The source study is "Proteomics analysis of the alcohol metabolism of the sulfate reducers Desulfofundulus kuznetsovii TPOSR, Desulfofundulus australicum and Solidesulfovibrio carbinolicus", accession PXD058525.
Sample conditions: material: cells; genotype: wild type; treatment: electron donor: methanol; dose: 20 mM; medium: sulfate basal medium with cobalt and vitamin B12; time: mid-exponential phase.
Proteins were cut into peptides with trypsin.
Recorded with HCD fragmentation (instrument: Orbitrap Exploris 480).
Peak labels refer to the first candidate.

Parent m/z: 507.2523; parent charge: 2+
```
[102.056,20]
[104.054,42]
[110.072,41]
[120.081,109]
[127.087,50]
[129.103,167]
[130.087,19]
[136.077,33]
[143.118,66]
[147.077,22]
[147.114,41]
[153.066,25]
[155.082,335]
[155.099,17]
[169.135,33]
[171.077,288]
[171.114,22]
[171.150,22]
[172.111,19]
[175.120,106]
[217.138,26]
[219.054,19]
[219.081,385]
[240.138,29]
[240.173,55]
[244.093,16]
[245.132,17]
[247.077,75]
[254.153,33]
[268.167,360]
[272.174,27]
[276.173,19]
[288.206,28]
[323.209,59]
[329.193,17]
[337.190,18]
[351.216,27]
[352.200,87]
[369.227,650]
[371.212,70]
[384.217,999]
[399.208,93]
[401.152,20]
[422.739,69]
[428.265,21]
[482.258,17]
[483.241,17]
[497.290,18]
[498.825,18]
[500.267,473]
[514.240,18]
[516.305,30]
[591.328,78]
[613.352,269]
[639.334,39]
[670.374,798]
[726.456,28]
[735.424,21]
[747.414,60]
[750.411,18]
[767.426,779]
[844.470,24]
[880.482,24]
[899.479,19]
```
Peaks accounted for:
384.217 y7²⁺
670.374 y6
767.426 y7
369.227 y3
500.267 y4
219.081 a2
268.167 int(PGL)
155.082 int(PG)
613.352 y5
175.120 y1
399.208 int(MPGL)
352.200 y3-NH3
247.077 b2
143.118 int(GL-CO)
127.087 int(PG-CO)
104.054 imm M
351.216 y3-H2O
272.174 y2
217.138 int(LM-CO)
171.114 int(GL)
401.152 b4
514.240 b5
482.258 y4-H2O
245.132 int(LM)
483.241 y4-NH3
Leading candidate: DMPGLMPPR
Confidence: 0.99
Modified residues: none | Chemical formula: C43H72N12O12S2 | Calculated mass: 1012.4834 Da | Precursor error: +6.5 ppm | Protein: Chemotaxis protein (C3Y92_11830, A0A4P6HL56) | Neutral mass: 1012.490 Da | Order not shown by the fragments: D1-M2